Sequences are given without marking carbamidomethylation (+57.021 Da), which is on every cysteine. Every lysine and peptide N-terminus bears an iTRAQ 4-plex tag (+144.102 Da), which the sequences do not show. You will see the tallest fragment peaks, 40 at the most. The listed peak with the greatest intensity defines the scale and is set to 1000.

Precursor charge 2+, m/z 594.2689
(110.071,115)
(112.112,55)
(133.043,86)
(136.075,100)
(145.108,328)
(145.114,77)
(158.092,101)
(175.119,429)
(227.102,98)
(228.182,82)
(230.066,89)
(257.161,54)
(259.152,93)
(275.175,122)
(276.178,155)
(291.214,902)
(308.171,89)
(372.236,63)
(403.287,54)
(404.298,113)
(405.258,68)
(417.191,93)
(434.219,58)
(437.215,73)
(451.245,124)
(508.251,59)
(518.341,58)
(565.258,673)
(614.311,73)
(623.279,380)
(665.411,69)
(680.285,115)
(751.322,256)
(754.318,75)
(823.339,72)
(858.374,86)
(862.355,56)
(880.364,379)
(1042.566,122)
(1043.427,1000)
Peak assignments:
y1: 175.12
y3: 434.22
y4: 565.26
y5: 680.29
y6: 751.32
y7: 880.36
b1: 308.17
b2: 437.22
b3: 508.25
b4: 623.28
b5: 754.32
y1-NH3: 158.09
y2-NH3: 257.16
y3-NH3: 417.19
y7-H2O: 862.36
immonium C(cam): 133.04
immonium Y: 136.08
tag ion: 145.11
Matches:
* YEADMCVR	near certain, 99%
Molecular formula: C46[13C]3H78N13[15N]O16S2
Calculated monoisotopic mass: 1186.5233 Da
Mass error: -0.0 ppm
Precursor neutral mass: 1186.523 Da

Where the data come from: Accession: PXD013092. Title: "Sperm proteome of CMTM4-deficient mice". The sample material stems from Mus musculus. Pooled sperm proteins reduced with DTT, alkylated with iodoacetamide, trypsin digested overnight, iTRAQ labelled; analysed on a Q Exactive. Experimental condition: material: sperm; itraq mix: Cmtm4 knockout and wild type. Proteolytic enzyme: trypsin. Acquisition instrument: Q Exactive.